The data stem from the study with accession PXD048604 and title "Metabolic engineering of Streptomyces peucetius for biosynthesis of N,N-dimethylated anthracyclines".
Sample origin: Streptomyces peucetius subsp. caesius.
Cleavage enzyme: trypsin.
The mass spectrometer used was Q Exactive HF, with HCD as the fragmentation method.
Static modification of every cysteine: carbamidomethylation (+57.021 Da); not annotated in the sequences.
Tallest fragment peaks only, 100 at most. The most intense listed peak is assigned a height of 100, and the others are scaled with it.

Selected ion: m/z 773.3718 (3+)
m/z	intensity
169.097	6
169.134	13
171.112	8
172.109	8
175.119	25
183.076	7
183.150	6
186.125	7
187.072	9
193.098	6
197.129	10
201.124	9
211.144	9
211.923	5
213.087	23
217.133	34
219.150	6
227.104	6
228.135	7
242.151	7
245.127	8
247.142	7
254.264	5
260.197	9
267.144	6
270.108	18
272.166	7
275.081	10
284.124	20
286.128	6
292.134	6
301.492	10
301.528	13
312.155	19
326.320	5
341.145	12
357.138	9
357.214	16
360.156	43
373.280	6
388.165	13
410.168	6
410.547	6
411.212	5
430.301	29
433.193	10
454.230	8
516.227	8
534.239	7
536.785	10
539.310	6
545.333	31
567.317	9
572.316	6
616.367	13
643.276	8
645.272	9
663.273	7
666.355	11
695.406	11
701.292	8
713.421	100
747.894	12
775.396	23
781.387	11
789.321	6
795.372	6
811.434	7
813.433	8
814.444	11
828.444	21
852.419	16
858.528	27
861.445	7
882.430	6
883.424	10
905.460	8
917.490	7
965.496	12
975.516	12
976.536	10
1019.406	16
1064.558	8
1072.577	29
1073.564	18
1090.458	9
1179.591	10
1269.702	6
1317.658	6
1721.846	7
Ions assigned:
y2	260.197
y3	373.280
y4	430.301
y5	545.333
y6	616.367
y7	713.421
y7(2+)	357.214
y8	828.444
y9	975.516
y10	1072.577
y10(2+)	536.785
y11(2+)	572.316
y8-17	811.434
GPD internal	270.108
PDA internal	284.124
GPDA internal	341.145
SGPD internal	357.138
PFD internal	360.156
PGMF internal	433.193
PAN[Deamidated]GL internal	454.230
PGMFT internal	534.239
PAN[Deamidated]GLL internal	567.317
PDAPFD internal	643.276
Peptide: GVPGMFTESGPDAPFDPAN[Deamidated]GLLK (90%)
Mods: deamidation on N19; Mass error: -0.0 ppm; Observed mass: 2317.094 Da; Order not shown by the fragments: G1-D12, L22-K23